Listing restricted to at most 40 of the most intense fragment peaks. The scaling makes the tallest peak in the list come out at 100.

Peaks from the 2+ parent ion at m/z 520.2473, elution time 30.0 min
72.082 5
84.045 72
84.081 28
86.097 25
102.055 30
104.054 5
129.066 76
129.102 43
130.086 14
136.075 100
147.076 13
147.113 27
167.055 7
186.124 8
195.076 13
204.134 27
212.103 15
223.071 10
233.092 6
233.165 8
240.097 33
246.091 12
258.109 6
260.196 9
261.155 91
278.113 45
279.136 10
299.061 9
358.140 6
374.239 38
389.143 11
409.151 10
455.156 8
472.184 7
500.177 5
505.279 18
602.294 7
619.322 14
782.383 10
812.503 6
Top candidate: EQYNMLGGK
Probability: 99%
Theoretical neutral mass: 1038.4804 Da | Error: -0.4 ppm | Intensity explained: 75% | Bond coverage: 7 of 8 | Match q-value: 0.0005 | From protein: Desmoglein-1 (DSG1, Q02413) | Protein positions: 451-459 | Precursor neutral mass: 1038.480 Da | Residues whose order the peaks leave open: E1-Q2
Fragment assignments:
72.082 5 unassigned
84.045 72 imm E-H2O
84.081 28 imm K-NH3
86.097 25 imm L/I
102.055 30 a_1+
104.054 5 imm M
129.066 76 unassigned
129.102 43 y_1-H2O+
130.086 14 y_1-NH3+
136.075 100 imm Y
147.076 13 unassigned
147.113 27 y_1+
167.055 7 unassigned
186.124 8 y_2-H2O+
195.076 13 unassigned
204.134 27 y_2+
212.103 15 unassigned
223.071 10 unassigned
233.092 6 unassigned
233.165 8 unassigned
240.097 33 b_2-H2O+
246.091 12 NM internal
258.109 6 b_2+
260.196 9 unassigned
261.155 91 y_3+
278.113 45 YN internal
279.136 10 unassigned
299.061 9 unassigned
358.140 6 unassigned
374.239 38 y_4+
389.143 11 unassigned
409.151 10 YNM internal
455.156 8 unassigned
472.184 7 unassigned
500.177 5 unassigned
505.279 18 y_5+
602.294 7 y_6-NH3+
619.322 14 y_6+
782.383 10 y_7+
812.503 6 unassigned

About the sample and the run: Material from Homo sapiens was analysed. Sample conditions: material: skin, inner arm (sun-protected). Proteolysis was carried out with trypsin. MS used: LTQ Orbitrap Velos.